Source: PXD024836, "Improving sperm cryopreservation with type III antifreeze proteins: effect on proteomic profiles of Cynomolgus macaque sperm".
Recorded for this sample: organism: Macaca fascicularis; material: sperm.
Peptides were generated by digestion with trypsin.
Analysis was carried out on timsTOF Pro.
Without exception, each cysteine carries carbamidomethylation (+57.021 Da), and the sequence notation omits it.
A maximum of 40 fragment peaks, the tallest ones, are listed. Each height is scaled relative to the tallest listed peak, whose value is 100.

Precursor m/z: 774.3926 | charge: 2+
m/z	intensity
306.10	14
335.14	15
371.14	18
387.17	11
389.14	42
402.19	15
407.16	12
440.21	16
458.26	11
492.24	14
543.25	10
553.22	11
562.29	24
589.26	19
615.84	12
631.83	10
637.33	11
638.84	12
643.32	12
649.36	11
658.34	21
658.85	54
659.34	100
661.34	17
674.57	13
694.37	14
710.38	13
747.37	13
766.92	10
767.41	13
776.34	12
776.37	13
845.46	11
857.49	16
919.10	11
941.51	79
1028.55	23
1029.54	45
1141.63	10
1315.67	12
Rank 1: TMSSLSPGKPWQTK (90%)
Modifications: none
Molecular formula: C68H110N18O21S
Calculated monoisotopic mass: 1546.7814 Da
Error: -6.9 ppm
Matched intensity: 43%
Bond coverage: 6 of 13
Assignments: 659.34 is y5, 941.51 is y8, 389.14 is b4-H2O, 562.29 is y4, 1028.55 is y9, 658.34 is y12^2, 589.26 is b6-H2O, 1315.67 is y12, 407.16 is b4, 1141.63 is y10